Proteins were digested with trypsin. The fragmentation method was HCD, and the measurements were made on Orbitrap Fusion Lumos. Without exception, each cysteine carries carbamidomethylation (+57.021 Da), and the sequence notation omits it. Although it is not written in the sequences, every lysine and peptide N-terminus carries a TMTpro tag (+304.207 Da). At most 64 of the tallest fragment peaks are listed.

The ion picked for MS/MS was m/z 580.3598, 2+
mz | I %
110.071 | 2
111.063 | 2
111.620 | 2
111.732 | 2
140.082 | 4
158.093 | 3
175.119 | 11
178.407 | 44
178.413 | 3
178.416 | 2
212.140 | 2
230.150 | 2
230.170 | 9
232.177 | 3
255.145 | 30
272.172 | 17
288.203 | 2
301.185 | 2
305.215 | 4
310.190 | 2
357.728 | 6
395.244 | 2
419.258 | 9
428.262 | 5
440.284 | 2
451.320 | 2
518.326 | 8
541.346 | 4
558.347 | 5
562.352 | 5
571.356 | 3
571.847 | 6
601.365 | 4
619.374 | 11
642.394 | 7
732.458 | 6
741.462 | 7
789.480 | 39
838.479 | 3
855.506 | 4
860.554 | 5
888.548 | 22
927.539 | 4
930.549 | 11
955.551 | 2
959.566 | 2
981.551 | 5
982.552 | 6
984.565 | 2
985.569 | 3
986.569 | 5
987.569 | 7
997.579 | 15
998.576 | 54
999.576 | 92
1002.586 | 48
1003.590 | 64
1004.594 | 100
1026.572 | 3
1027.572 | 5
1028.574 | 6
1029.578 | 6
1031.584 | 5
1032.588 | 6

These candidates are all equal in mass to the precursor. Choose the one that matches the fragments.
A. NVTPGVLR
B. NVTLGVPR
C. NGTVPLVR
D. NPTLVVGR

Candidate B, NVTLGVPR. Per candidate, the matched b and y ions number 8 for A, 12 for B, 3 for C and 3 for D.

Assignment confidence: high
Assigned peaks: {"y1 +R": 175.119, "y2 +P": 272.172, "y4 +GV": 428.262, "y5 +L": 541.346, "y6 +T": 642.394, "y7 +V": 741.462, "b1 +N": 419.258, "b2 +V": 518.326, "b3 +T": 619.374, "b4 +L": 732.458, "b5 +G": 789.480, "b6 +V": 888.548, "y1-17": 158.093, "y2-17": 255.145, "b3-18": 601.365, "a6": 860.554, "precursor-18^2": 571.356, "precursor-17^2": 571.847, "whole tag": 305.215}